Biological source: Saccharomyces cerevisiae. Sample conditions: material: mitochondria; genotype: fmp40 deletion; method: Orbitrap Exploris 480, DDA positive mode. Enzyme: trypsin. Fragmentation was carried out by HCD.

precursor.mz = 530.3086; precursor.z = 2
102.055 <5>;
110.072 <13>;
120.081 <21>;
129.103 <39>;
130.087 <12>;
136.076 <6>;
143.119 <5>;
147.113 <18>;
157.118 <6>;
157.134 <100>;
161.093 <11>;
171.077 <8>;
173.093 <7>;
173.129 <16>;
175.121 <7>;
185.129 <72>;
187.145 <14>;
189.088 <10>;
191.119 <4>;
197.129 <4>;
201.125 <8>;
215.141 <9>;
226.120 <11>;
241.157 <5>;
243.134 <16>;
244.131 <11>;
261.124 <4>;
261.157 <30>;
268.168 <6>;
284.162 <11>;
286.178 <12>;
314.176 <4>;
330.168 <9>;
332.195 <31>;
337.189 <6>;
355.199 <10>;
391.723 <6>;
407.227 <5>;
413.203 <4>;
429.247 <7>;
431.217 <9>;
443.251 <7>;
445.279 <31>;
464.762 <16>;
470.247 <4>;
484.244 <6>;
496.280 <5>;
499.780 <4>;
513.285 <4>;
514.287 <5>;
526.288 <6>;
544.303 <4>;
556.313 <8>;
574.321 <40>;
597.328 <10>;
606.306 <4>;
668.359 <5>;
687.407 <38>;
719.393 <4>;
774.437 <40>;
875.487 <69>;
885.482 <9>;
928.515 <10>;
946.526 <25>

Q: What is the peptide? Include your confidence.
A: {"LATSIELANK": 0.99}

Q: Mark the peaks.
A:
157.134 a2
185.129 b2
875.487 y8
774.437 y7
574.321 y5
129.103 y1-H2O
687.407 y6
332.195 y3
445.279 y4
261.157 y2
946.526 y9
147.113 y1
464.762 y9-H2O(2+)
173.129 SI-CO internal
243.134 IE internal
130.087 y1-NH3
286.178 b3
161.093 TS-CO internal
244.131 y2-NH3
355.199 b4-H2O
597.328 b6-H2O
928.515 y9-H2O
189.088 TS internal
215.141 IE-CO internal
330.168 SIE internal
431.217 TSIE internal
171.077 TS-H2O internal
556.313 y5-H2O
201.125 SI internal
173.093 AT internal
443.251 SIEL internal
429.247 y8-H2O(2+)
268.168 b3-H2O
102.055 immonium E

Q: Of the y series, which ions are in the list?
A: y1, y2, y3, y4, y5, y6, y7, y8 and y9.

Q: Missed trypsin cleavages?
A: No site was missed.

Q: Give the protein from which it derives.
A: Probable transcriptional regulatory protein HAH1 (YGR021W, P53212), residues 76 to 85.